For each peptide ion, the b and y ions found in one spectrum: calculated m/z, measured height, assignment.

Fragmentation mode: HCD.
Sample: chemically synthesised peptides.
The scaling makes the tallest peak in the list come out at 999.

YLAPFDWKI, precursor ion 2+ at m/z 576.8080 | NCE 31
132.10:43 <y1>
260.20:165 <y2>
277.15:999 <b2>
348.19:100 <b3>
403.22:312 <y6^2>
438.73:49 <y7^2>
446.28:192 <y3>
561.30:119 <y4>
708.37:128 <y5>
805.42:676 <y6>
876.46:652 <y7>
989.55:109 <y8>

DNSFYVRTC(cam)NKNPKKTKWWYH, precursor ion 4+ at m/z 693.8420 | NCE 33
156.08:999 <y1>
160.07:8 <y2^2>
230.08:280 <b2>
317.11:68 <b3>
319.14:156 <y2>
410.20:7 <y5^2>
425.23:7 <y9^3>
505.22:36 <y3>
524.77:11 <y7^2>
588.82:10 <y8^2>
637.35:95 <y9^2>
683.02:37 <y15^3>
691.30:50 <y4>
693.32:181 <b11^2>
694.69:12 <b17^3>
716.04:76 <y16^3>
770.40:193 <y17^3>
819.42:107 <y18^3>
848.43:133 <y19^3>
920.44:39 <y6>
1048.54:34 <y7>
1273.68:16 <y9>

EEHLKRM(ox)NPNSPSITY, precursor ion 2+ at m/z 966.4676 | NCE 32
182.08:108 <y1>
283.13:406 <y2>
396.15:999 <b3>
396.21:52 <y3>
509.24:342 <b4>
527.76:58 <b8^2>
576.28:37 <b9^2>
580.30:786 <y5>
633.31:97 <b10^2>
637.33:88 <b5>
667.33:212 <y6>
676.82:311 <b11^2>
712.35:34 <y12^2>
725.35:128 <b12^2>
768.86:455 <b13^2>
793.43:395 <b6>
825.41:326 <b14^2>
837.43:174 <y14^2>
875.93:199 <b15^2>
878.43:218 <y8>
901.95:31 <y15^2>
940.47:76 <b7>
1054.51:263 <b8>
1265.61:150 <b10>
1295.60:91 <y11>
1352.64:135 <b11>
1423.70:107 <y12>
1536.78:63 <y13>

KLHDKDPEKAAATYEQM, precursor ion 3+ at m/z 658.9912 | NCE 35
150.06:999 <y1>
242.19:129 <b2>
278.12:387 <y2>
311.69:18 <b5^2>
369.20:96 <b6^2>
379.25:274 <b3>
482.25:61 <b8^2>
494.27:287 <b4>
546.30:104 <b9^2>
581.81:157 <b10^2>
617.33:192 <b11^2>
622.37:119 <b5>
652.85:241 <b12^2>
703.38:633 <b13^2>
737.39:421 <b6>
784.91:385 <b14^2>
849.43:245 <b15^2>
913.46:80 <b16^2>
963.49:117 <b8>
1091.58:38 <b9>
1162.62:51 <b10>
1233.66:48 <b11>

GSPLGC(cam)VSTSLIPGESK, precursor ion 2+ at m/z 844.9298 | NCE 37
145.06:6 <b2>
147.11:18 <y1>
234.14:123 <y2>
242.11:42 <b3>
355.20:22 <b4>
363.19:28 <y3>
412.22:13 <b5>
420.21:81 <y4>
517.26:999 <y5>
572.25:12 <b6>
630.35:75 <y6>
671.32:10 <b7>
743.43:12 <y7>
758.35:3 <b8>
772.90:4 <y15^2>
830.46:22 <y8>
931.51:19 <y9>
1018.54:42 <y10>
1117.61:16 <y11>
1277.64:6 <y12>
1334.66:23 <y13>
1447.75:4 <y14>

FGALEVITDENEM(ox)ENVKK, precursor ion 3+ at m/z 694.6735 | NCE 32
147.11:170 <y1>
205.10:999 <b2>
275.21:175 <y2>
276.13:792 <b3>
374.28:35 <y3>
389.22:62 <b4>
447.22:16 <y7^2>
488.32:80 <y4>
504.24:45 <y8^2>
518.26:74 <b5>
568.77:45 <y9^2>
617.36:91 <y5>
626.28:74 <y10^2>
676.80:321 <y11^2>
733.35:285 <y12^2>
764.40:72 <y6>
782.88:171 <y13^2>
847.40:148 <y14^2>
893.44:54 <y7>
903.94:77 <y15^2>
939.46:28 <y16^2>
967.97:87 <y17^2>
968.45:48 <b17^2>
1007.48:98 <y8>
1136.53:72 <y9>
1251.55:129 <y10>
1352.60:276 <y11>
1465.68:105 <y12>

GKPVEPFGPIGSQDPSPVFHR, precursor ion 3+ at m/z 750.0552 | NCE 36
175.12:183 <y1>
186.12:130 <b2>
283.18:21 <b3>
312.18:81 <y2>
328.19:140 <y5^2>
371.70:26 <y6^2>
382.24:12 <b4>
420.23:72 <y7^2>
455.25:11 <b9^2>
459.25:166 <y3>
511.29:44 <b5>
558.31:47 <y4>
585.29:10 <y10^2>
655.37:389 <y5>
718.87:22 <y13^2>
742.40:127 <y6>
747.38:34 <y14^2>
755.41:26 <b7>
812.43:101 <b8>
839.45:999 <y7>
869.44:55 <y16^2>
954.48:94 <y8>
1022.57:34 <b10>
1079.59:14 <b11>
1082.54:30 <y9>
1166.62:12 <b12>
1169.57:31 <y10>
1226.59:95 <y11>
1339.68:11 <y12>
1409.71:17 <b14>
1436.73:14 <y13>
1493.75:22 <y14>

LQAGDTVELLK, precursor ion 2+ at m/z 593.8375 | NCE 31
147.11:162 <y1>
242.15:605 <b2>
260.20:74 <y2>
313.19:97 <b3>
373.28:45 <y3>
502.32:81 <y4>
537.30:74 <y10^2>
601.39:40 <y5>
702.44:83 <y6>
817.47:63 <y7>
874.49:266 <y8>
945.53:999 <y9>
1073.58:33 <y10>

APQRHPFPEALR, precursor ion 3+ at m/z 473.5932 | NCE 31
169.10:17 <b2>
175.12:102 <y1>
288.20:6 <y2>
293.17:184 <y5^2>
295.66:67 <b5^2>
297.16:3 <b3>
344.19:109 <b6^2>
359.24:85 <y3>
366.71:22 <y6^2>
415.23:56 <y7^2>
417.72:157 <b7^2>
453.26:97 <b4>
466.25:3 <b8^2>
488.28:66 <y4>
530.77:17 <b9^2>
561.81:28 <y9^2>
566.29:20 <b10^2>
585.34:999 <y5>
590.32:392 <b5>
622.83:3 <b11^2>
625.84:104 <y10^2>
674.37:87 <y11^2>
687.37:3 <b6>
732.40:62 <y6>
829.46:50 <y7>
834.44:34 <b7>
966.52:7 <y8>

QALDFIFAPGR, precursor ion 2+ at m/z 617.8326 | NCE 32
175.12:65 <y1>
200.10:227 <b2>
232.14:20 <y2>
274.15:4 <y5^2>
313.19:144 <b3>
329.19:392 <y3>
330.70:5 <y6^2>
400.23:374 <y4>
404.23:2 <y7^2>
428.21:44 <b4>
547.30:999 <y5>
575.28:33 <b5>
660.38:461 <y6>
688.37:6 <b6>
807.45:394 <y7>
835.43:2 <b7>
906.47:2 <b8>
922.48:364 <y8>
1035.56:302 <y9>
1106.60:58 <y10>

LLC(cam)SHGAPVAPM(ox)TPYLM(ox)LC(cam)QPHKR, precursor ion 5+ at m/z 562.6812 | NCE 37
175.12:469 <y1>
220.64:16 <y3^2>
227.18:169 <b2>
269.17:122 <y4^2>
303.21:195 <y2>
334.66:23 <b6^2>
370.18:117 <b7^2>
387.21:33 <b3>
413.21:80 <y6^2>
418.71:290 <b8^2>
440.27:103 <y3>
468.24:211 <b9^2>
469.75:91 <y7^2>
474.24:33 <b4>
486.92:145 <y11^3>
503.76:269 <b10^2>
537.33:999 <y4>
543.27:189 <y8^2>
552.29:38 <b11^2>
599.81:220 <y9^2>
611.30:47 <b5>
665.38:253 <y5>
668.32:102 <b6>
681.34:182 <y10^2>
729.87:382 <y11^2>
739.36:621 <b7>
808.40:78 <y21^3>
825.41:480 <y6>
836.39:51 <b22^3>
836.41:51 <b8>
935.48:232 <b9>
938.50:345 <y7>
1006.51:263 <b10>
1085.53:101 <y8>
1198.62:36 <y9>
1361.68:25 <y10>

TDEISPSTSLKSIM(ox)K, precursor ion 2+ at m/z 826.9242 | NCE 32
147.11:140 <y1>
217.08:396 <b2>
294.15:174 <y2>
346.12:999 <b3>
459.21:122 <b4>
494.26:129 <y4>
546.24:149 <b5>
554.31:257 <y10^2>
597.82:205 <y11^2>
622.36:53 <y5>
718.89:39 <y13^2>
822.48:60 <y7>
1010.56:43 <y9>
1107.61:719 <y10>
1307.72:62 <y12>

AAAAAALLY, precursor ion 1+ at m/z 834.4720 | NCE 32
143.08:74 <b2>
182.08:16 <y1>
214.12:408 <b3>
285.16:648 <b4>
295.17:74 <y2>
356.19:999 <b5>
427.23:961 <b6>
540.31:292 <b7>
653.40:14 <b8>